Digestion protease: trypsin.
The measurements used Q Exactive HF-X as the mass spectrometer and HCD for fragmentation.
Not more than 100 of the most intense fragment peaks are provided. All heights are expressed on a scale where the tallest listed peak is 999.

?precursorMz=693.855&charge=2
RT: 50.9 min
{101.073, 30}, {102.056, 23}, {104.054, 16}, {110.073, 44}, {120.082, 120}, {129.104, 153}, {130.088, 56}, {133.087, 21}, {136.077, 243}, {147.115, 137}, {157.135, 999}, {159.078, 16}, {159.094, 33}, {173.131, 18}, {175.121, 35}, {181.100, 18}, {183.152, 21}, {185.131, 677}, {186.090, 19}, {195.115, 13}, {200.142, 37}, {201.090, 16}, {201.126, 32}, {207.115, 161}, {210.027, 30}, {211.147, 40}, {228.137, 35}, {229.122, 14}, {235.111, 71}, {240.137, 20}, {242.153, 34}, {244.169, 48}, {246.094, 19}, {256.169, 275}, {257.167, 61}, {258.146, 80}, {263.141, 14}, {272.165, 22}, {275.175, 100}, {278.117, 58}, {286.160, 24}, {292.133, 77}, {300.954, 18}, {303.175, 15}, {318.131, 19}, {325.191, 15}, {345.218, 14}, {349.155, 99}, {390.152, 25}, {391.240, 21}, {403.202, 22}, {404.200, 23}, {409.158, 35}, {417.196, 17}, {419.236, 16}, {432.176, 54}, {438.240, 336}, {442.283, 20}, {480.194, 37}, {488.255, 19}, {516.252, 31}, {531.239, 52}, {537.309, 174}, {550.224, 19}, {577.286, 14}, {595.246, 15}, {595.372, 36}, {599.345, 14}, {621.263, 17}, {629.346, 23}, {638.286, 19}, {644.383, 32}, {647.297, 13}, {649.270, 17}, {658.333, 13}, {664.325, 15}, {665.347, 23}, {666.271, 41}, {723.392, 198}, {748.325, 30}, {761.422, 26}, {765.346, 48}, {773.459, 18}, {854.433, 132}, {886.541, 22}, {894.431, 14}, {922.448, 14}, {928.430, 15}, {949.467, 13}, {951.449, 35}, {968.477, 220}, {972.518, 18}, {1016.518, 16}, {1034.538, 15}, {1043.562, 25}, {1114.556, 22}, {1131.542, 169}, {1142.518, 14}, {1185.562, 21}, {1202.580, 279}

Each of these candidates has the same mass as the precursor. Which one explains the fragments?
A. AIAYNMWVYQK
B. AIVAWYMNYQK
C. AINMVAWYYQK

Which one? A, AIAYNMWVYQK. Matched b and y ions stand at 15 for A, 7 for B and 7 for C.

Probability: 0.99
Fragment matches: {"157.14": "a2+", "185.13": "b2+", "438.24": "y3+", "1202.58": "y9+", "256.17": "b3+", "136.08": "imm(Y)", "968.48": "y7+", "723.39": "y5+", "537.31": "y4+", "1131.54": "y8+", "207.12": "int(AY-CO)", "129.10": "y1-H2O+", "147.12": "y1+", "854.43": "y6+", "275.18": "y2+", "349.16": "int(AYN)", "258.15": "y2-NH3+", "292.13": "int(YQ)", "235.11": "int(AY)", "278.12": "int(YN)", "130.09": "y1-NH3+", "432.18": "int(NMW)", "480.19": "int(AYNM)", "951.45": "y7-NH3+", "409.16": "int(YNM)", "159.09": "imm(W)", "516.25": "b5-NH3+", "101.07": "imm(Q)", "286.16": "int(WV)", "1185.56": "y9-NH3+", "391.24": "a4+", "246.09": "int(NM)", "318.13": "int(MW)", "419.24": "b4+", "104.05": "imm(M)", "664.33": "b6+", "263.14": "int(VY)", "577.29": "int(WVYQ)", "647.30": "b6-NH3+", "658.33": "y10++", "949.47": "b8+"}